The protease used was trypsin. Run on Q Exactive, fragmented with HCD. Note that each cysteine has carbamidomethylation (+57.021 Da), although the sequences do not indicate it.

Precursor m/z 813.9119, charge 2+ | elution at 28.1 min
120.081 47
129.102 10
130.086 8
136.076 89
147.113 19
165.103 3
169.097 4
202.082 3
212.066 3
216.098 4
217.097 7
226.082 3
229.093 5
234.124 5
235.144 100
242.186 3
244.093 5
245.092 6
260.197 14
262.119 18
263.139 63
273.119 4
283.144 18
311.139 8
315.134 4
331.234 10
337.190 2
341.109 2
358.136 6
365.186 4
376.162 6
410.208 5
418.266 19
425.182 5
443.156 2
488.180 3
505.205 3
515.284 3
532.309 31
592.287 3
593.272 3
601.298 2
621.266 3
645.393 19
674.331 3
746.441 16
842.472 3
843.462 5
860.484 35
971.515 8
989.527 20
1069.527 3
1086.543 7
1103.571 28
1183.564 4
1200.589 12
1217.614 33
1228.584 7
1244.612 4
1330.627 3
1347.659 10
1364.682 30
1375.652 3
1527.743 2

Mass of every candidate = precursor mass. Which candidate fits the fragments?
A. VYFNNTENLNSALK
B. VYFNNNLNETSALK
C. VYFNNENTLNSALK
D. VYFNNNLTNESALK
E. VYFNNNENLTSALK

It's C: VYFNNENTLNSALK. Ion types: b and y; matched: 13 for A, 11 for B, 15 for C, 11 for D and 12 for E.

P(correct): 0.99
Fragment assignments: 120.081 is imm(F), 129.102 is y_1-H2O+, 130.086 is y_1-NH3+, 136.076 is imm(Y), 147.113 is y_1+, 202.082 is int NS, 216.098 is int NT, 226.082 is int NE-H2O, 229.093 is int NN, 234.124 is int FN-CO, 235.144 is a_2+, 242.186 is y_2-H2O+, 244.093 is int NE, 260.197 is y_2+, 262.119 is int FN, 263.139 is b_2+, 273.119 is int NSA, 283.144 is int YF-CO, 311.139 is int YF, 331.234 is y_3+, 358.136 is int NNE, 376.162 is int FNN, 410.208 is b_3+, 418.266 is y_4+, 425.182 is int YFN, 505.205 is int FNNE, 515.284 is y_5-NH3+, 532.309 is y_5+, 621.266 is b_5-NH3+, 645.393 is y_6+, 674.331 is y_12-NH3++, 746.441 is y_7+, 842.472 is y_8-H2O+, 843.462 is y_8-NH3+, 860.484 is y_8+, 971.515 is y_9-H2O+, 989.527 is y_9+, 1086.543 is y_10-NH3+, 1103.571 is y_10+, 1200.589 is y_11-NH3+, 1217.614 is y_11+, 1347.659 is y_12-NH3+, 1364.682 is y_12+, 1527.743 is y_13+